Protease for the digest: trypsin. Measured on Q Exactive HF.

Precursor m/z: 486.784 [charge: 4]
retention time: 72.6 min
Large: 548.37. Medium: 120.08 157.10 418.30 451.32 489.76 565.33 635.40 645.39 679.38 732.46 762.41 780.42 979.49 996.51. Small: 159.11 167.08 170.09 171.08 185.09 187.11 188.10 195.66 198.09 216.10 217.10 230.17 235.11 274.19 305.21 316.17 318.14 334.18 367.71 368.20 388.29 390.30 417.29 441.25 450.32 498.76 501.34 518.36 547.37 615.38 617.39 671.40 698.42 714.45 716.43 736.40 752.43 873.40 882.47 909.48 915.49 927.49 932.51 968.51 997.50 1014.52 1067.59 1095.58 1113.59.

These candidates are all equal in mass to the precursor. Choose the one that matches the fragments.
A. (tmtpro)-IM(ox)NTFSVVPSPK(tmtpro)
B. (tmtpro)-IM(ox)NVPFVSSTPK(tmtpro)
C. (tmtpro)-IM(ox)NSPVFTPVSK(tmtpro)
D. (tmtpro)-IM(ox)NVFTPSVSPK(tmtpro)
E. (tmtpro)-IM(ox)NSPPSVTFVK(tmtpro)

A ((tmtpro)-IM(ox)NTFSVVPSPK(tmtpro)). Compare the matched b and y ions: 11 for A, 5 for B, 4 for C, 6 for D and 4 for E.

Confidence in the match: confident, 99%
Annotation: 120.08 = imm. F, 157.10 = PS-CO internal, 159.11 = SV-CO internal, 167.08 = PS-H2O internal, 185.09 = PS internal, 187.11 = SV internal, 188.10 = NT-CO internal, 198.09 = NT-H2O internal, 216.10 = NT internal, 217.10 = FS-H2O internal, 235.11 = FS internal, 305.21 = whole tag, 316.17 = FSV-H2O internal, 334.18 = FSV internal, 390.30 = a1, 418.30 = b1, 451.32 = y1, 501.34 = b2-CH4SO, 548.37 = y2, 565.33 = b2, 615.38 = b3-CH4SO, 617.39 = y3-H2O, 635.40 = y3, 679.38 = b3, 714.45 = y4-H2O, 716.43 = b4-CH4SO, 732.46 = y4, 752.43 = a4, 762.41 = b4-H2O, 780.42 = b4, 909.48 = b5-H2O, 927.49 = b5, 996.51 = b6-H2O, 997.50 = b6-NH3, 1014.52 = b6, 1095.58 = b7-H2O, 1113.59 = b7